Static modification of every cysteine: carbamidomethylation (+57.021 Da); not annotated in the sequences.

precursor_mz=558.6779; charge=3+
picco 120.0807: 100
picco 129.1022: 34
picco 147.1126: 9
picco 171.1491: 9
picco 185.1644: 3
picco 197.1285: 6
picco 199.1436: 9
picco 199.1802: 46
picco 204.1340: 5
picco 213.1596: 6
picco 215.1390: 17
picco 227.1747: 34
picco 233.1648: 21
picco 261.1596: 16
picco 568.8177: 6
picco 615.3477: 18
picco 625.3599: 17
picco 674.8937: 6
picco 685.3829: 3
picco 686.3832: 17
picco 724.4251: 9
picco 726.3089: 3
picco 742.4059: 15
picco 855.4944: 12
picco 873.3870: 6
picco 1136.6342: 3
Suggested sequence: ILVVLTNTAKYPTLK
Estimated confidence: 90%
Modifications: none
Monoisotopic mass: 1673.0127 Da
Error: -0.5 ppm
Matched intensity: 38%
Bonds covered: 5 of 14
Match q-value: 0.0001
Protein match: ThiJ/PfpI family protein (PP_3431, Q88HC9)
Residues: 5-19
Species: Pseudomonas putida
Order taken from the database: T6-L14
What each peak is: 147.1126 y1 +K, 1136.6342 y10, 568.8177 y10 2+, 625.3599 y11 2+ +L, 674.8937 y12 2+ +V, 724.4251 y13 2+ +V, 227.1747 b2 +IL, 129.1022 y1-H2O, 199.1802 a2

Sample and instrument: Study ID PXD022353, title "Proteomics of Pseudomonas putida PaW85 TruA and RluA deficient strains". Origin (species): Pseudomonas putida KT2440. Digestion: trypsin. Run on LTQ Orbitrap XL.